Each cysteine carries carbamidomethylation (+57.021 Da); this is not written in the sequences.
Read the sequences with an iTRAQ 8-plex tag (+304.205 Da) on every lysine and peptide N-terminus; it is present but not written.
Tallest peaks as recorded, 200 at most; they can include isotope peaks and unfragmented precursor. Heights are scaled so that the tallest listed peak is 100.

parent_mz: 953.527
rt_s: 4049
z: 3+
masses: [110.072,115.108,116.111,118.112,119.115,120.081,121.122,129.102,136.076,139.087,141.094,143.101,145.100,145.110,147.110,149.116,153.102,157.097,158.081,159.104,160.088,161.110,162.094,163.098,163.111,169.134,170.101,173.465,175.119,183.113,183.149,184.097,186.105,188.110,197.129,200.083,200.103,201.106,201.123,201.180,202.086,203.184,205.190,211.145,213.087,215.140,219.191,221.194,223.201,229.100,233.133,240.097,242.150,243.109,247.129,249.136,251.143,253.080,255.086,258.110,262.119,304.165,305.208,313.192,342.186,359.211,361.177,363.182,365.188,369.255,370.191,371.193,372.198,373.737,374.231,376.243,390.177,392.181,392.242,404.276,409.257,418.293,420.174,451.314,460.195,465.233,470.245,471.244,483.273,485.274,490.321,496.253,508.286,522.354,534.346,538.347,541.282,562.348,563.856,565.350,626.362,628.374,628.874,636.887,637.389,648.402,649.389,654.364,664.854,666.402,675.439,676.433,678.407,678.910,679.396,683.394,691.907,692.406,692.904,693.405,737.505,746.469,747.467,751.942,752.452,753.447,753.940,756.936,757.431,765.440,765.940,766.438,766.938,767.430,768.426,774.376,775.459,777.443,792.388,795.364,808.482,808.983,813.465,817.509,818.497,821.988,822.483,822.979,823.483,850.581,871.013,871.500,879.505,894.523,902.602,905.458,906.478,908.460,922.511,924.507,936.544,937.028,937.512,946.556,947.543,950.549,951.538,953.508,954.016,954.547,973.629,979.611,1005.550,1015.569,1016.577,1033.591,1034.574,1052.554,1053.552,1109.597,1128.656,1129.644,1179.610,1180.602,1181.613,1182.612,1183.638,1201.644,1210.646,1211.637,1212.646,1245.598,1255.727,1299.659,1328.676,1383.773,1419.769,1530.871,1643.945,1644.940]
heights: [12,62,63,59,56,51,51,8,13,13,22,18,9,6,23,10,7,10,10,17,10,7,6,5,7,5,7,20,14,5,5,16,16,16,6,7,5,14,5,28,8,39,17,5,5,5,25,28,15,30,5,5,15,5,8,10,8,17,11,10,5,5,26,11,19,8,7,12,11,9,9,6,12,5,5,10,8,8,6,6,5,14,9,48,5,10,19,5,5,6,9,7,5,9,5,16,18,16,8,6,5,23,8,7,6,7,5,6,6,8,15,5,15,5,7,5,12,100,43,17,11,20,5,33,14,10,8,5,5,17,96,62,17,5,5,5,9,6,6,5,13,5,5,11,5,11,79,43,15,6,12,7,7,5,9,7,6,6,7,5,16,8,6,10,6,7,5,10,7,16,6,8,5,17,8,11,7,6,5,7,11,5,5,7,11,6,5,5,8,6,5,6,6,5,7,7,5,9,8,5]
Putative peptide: SGILAAESIFNQLTSENLQSK
Estimated confidence: 0.90
PTMs: only the fixed ones
Formula: C111[13C]14H208N32[15N]2O41
Theoretical neutral mass: 2857.5647 Da
Cleavages seen: 12 of 20
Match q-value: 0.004
Neutral mass: 2857.559 Da
Fragment assignments: [(115.11, "reporter ion"), (116.11, "reporter ion"), (118.11, "reporter ion"), (119.12, "reporter ion"), (121.12, "reporter ion"), (392.24, "b1"), (451.31, "y1"), (534.35, "a3"), (538.35, "y2"), (562.35, "b3"), (648.40, "y3-H2O"), (649.39, "y3-NH3"), (666.40, "y3"), (675.44, "b4"), (746.47, "b5"), (747.47, "b5 iso1"), (817.51, "b6"), (946.56, "b7"), (1005.55, "y6-NH3"), (1015.57, "b8-H2O"), (1016.58, "b8-H2O iso1"), (1033.59, "b8"), (1109.60, "y7"), (1128.66, "b9-H2O"), (1210.65, "y8")]

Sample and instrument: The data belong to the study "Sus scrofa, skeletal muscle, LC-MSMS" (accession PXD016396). Organism of origin: Sus scrofa domesticus. Conditions of this sample: run type: fraction series; strain: Duroc x Landrace x Large White crossbred; material: longissimus dorsi skeletal muscle; multiplexed diets: control (1.31% lysine), lysine deficiency (0.83% lysine), lysine rescue, pooled reference; fraction: 8. Proteins were cut into peptides with trypsin. Fragmentation was carried out by HCD, with Orbitrap Fusion as the instrument.